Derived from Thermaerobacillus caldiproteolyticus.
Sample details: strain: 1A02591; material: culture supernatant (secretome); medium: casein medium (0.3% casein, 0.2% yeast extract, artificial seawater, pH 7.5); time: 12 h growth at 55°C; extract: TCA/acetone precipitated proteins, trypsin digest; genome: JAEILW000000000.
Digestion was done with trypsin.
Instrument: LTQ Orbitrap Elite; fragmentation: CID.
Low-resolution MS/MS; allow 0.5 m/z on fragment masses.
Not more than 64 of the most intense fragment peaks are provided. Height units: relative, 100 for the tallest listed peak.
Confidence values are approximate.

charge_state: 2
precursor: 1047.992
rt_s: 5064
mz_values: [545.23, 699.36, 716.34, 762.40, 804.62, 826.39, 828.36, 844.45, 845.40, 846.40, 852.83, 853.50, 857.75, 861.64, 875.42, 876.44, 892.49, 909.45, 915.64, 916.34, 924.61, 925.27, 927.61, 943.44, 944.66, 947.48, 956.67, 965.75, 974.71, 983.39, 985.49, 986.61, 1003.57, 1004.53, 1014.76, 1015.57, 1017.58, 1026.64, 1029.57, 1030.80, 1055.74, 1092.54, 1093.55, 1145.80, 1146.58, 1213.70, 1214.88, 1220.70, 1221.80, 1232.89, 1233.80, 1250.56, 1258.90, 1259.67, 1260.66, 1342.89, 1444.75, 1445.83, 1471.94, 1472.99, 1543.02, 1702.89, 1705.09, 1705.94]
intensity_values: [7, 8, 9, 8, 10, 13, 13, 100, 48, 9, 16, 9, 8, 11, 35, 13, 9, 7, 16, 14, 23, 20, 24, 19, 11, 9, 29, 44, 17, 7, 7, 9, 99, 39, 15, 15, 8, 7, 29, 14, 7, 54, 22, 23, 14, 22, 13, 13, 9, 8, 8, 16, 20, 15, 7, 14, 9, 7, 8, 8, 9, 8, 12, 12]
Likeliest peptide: KAGVDMTTAQPIEEAC(+57.02)QVF
Confidence: 99%
Calculated mass: 2093.9762 Da; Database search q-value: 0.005; Protein: Oligopeptidase F (HNR31_001708, A0A7V9Z6F6); Species: Thermaerobacillus caldiproteolyticus; Neutral mass: 2093.969 Da
Identified fragments:
1092.54: y9
1220.70: y10
804.62: b8
875.42: b9
1003.57: b10
1213.70: b12
1342.89: b13
1471.94: b14
1702.89: b16
965.75: b18++
985.49: b10-H2O
986.61: b10-NH3
876.44: b9 isotope
1004.53: b10 isotope
1093.55: y9 isotope
1214.88: b12 isotope
1221.80: y10 isotope
1472.99: b14 isotope